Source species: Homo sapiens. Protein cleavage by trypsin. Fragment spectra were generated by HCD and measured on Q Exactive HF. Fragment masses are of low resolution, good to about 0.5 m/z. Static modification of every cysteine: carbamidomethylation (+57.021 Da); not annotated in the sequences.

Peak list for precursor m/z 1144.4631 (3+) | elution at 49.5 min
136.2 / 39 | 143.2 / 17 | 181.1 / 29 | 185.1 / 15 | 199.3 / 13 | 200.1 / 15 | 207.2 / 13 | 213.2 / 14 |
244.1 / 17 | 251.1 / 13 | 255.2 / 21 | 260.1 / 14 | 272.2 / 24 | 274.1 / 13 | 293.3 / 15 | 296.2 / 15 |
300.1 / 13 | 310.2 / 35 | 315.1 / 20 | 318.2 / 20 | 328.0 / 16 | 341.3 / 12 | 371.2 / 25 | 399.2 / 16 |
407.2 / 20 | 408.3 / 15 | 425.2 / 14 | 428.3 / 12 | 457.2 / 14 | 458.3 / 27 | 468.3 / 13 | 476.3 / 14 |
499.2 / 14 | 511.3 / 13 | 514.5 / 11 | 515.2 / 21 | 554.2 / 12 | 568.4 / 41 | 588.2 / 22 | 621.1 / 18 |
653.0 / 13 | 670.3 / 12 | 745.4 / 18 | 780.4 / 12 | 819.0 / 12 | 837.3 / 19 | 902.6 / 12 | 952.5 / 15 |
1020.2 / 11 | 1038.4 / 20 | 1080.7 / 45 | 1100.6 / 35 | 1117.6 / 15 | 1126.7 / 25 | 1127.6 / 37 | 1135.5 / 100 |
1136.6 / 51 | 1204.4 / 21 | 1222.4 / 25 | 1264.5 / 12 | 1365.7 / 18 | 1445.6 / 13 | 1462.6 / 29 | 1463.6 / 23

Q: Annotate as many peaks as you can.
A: y3 at 371.2 | y4 at 458.3 | y7 at 837.3 | y8++ at 476.3 | y9 at 1038.4 | y10 at 1135.5 | y10++ at 568.4 | y11 at 1264.5 | y13 at 1462.6 | y16++ at 902.6 | b2 at 143.2 | b3 at 200.1 | b4 at 315.1 | b7 at 588.2 | b11 at 1020.2 | b13 at 1222.4 | y13-NH3 at 1445.6 | b13-H2O at 1204.4 | imm(Y) at 136.2 | y10 M+1 at 1136.6 | y13 M+1 at 1463.6

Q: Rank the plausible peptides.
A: AAGDSGEDSDDSDYENLIDPTEPSNSEYSHSK
How sure: 99%
Lower-ranked matches: none

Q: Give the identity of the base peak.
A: At m/z 1135.5 the ion is y10, which denotes the last 10 residues (PSNSEYSHSK), charge 1+.